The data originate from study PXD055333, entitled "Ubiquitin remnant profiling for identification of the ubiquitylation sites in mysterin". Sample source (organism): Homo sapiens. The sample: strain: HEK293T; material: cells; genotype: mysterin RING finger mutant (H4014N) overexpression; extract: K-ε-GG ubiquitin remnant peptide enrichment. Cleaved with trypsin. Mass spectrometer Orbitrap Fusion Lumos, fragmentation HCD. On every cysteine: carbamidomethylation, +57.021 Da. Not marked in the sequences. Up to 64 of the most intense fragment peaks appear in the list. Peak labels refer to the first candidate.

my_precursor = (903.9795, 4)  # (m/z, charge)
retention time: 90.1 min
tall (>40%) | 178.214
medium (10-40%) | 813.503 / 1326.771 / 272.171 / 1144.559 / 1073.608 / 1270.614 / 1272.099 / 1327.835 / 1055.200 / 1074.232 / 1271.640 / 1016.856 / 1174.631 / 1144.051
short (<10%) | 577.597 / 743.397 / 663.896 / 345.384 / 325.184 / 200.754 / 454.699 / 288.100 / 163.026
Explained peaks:
ion	m/z
y2	272.171
int. GGPL	325.184
y11^2+	663.896
y6	813.503
b24^2+	1144.051
b24^2+ 13C	1144.559
b27^2+	1270.614
y11	1326.771
Candidates: {"AGGPLGLSIVGGSDHSSHPFGVQEPGVFISK(+114.04)VLPR": "tentative, 60%"}
Precursor neutral mass: 3611.889 Da